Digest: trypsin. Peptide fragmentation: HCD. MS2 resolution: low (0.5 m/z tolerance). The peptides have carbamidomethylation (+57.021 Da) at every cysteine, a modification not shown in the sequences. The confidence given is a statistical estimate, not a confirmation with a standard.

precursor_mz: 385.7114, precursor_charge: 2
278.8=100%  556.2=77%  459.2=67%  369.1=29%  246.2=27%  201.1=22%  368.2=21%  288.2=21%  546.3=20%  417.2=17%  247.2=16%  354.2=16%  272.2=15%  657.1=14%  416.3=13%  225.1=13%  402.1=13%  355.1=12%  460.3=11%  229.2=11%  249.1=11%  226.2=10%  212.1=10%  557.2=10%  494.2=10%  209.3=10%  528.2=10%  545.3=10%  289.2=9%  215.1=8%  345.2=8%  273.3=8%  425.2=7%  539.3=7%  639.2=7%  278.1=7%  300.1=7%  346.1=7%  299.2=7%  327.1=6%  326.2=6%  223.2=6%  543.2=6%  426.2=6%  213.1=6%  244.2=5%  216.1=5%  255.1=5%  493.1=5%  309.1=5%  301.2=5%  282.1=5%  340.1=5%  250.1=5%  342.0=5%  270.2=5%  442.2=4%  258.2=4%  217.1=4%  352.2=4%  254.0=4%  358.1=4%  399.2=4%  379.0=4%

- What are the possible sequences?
  #1 DVPGLNR: strong

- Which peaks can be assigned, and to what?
    215.1 b2
  278.8 y5++
  369.1 b4
  402.1 y3
  442.2 y4-NH3
  459.2 y4
  460.3 y4 M+1
  556.2 y5
  557.2 y5 M+1